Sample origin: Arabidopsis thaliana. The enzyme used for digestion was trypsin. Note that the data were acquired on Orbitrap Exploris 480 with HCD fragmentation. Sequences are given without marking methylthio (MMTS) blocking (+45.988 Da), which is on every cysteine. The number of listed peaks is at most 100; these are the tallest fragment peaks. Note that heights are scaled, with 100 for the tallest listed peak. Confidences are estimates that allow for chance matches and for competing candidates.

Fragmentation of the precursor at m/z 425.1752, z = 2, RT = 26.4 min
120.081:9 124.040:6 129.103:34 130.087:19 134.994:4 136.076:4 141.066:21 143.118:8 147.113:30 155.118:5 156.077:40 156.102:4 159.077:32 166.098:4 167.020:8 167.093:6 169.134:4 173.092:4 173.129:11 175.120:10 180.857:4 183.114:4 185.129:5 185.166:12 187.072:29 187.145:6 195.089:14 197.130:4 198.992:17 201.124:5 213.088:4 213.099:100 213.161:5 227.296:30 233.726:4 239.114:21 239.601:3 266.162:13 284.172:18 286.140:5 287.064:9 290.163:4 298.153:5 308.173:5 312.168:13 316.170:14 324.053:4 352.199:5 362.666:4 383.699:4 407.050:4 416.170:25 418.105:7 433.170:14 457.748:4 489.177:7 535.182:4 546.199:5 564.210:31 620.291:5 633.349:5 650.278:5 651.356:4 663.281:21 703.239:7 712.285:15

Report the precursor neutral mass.
It is 848.336 Da, since (m/z − 1.00728) × 2 gives that value.

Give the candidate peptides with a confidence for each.
1) GEVMCHK | near certain

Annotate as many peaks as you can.
y1 +K 147.113, y2 +H 284.172, y3 +C 433.170, y4 +M 564.210, y5 +V 663.281, b2 +GE 187.072, b3 +V 286.140, b6 +MCH 703.239, y1-H2O 129.103, y1-NH3 130.087, y2-H2O 266.162, y4-H2O 546.199, a2 159.077, parent-H2O++ 416.170, int MCH 418.105